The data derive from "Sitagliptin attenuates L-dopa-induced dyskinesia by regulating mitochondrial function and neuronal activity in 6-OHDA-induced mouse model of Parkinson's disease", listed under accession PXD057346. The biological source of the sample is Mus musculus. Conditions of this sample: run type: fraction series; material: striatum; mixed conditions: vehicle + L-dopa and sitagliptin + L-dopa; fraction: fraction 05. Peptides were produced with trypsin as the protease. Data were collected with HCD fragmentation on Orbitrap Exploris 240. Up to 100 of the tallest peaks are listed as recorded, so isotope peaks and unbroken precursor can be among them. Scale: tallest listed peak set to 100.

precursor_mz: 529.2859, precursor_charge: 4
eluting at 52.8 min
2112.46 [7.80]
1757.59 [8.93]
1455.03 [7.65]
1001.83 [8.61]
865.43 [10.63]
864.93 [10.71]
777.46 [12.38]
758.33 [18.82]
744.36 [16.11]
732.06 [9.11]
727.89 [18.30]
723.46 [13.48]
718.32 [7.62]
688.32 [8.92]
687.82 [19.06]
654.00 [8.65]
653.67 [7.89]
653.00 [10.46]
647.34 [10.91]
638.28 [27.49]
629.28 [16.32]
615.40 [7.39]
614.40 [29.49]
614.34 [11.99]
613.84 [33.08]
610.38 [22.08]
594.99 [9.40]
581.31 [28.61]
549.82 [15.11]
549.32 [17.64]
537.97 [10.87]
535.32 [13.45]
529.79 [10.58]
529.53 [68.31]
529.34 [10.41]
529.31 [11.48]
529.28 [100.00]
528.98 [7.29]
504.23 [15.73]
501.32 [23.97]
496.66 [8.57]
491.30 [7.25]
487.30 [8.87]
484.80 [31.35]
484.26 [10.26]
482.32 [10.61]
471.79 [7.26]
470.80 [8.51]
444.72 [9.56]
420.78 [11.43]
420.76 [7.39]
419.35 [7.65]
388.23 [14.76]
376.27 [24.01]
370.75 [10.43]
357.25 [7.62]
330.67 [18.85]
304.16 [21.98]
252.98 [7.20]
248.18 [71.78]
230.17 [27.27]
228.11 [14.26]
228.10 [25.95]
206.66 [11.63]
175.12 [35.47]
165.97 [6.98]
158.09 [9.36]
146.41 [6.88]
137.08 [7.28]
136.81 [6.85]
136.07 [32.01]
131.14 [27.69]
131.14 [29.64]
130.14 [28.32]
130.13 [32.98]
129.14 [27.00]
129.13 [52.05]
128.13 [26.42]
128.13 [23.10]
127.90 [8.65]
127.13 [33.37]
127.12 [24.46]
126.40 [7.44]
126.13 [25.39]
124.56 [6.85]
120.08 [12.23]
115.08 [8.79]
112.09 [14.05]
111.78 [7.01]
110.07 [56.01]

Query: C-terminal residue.
Arginine, symbol R.

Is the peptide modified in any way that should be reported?
Yes. On the peptide: a TMT 6/10/11-plex tag on the N-terminus and deamidation on Q13.

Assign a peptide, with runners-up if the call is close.
(tmt)-RIQLVEEELDRAQ(deam)ER
ID confidence: 98%

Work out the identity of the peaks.
y1 = 175.12 | y2 = 304.16 | y4 = 504.23 | y5++ = 330.67 | y7++ = 444.72 | y10++ = 638.28 | y11++ = 687.82 | y12++ = 744.36 | y14++ = 864.93 | b4++ = 370.75 | b6++ = 484.80 | b7++ = 549.32 | b8++ = 613.84 | b10++ = 727.89 | b14+++ = 647.34 | y1-NH3 = 158.09 | y6-NH3 = 758.33 | y10-H2O++ = 629.28 | b2-NH3 = 482.32 | b3-NH3 = 610.38 | b4-NH3 = 723.46 | precursor++++ = 529.28 | imm R-NH3 = 112.09 | cleaved tag = 230.17 | tag reporter = 126.13 | tag reporter = 127.12 | tag reporter = 127.13 | tag reporter = 128.13 | tag reporter = 128.13 | tag reporter = 129.13 | tag reporter = 129.14 | tag reporter = 130.13 | tag reporter = 130.14 | tag reporter = 131.14 | tag reporter = 131.14 | precursor++++ 13C = 529.53 | precursor++++ 13C2 = 529.79 | b7++ 13C = 549.82 | b8++ 13C = 614.34 | y11++ 13C = 688.32 | y14++ 13C = 865.43

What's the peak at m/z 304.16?
That peak, m/z 304.16, is y2: the last 2 residues (ER), charge 1+.

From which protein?
Tropomyosin beta chain (Tpm2, P58774), residues 91 to 105 (shared; other genes: 3).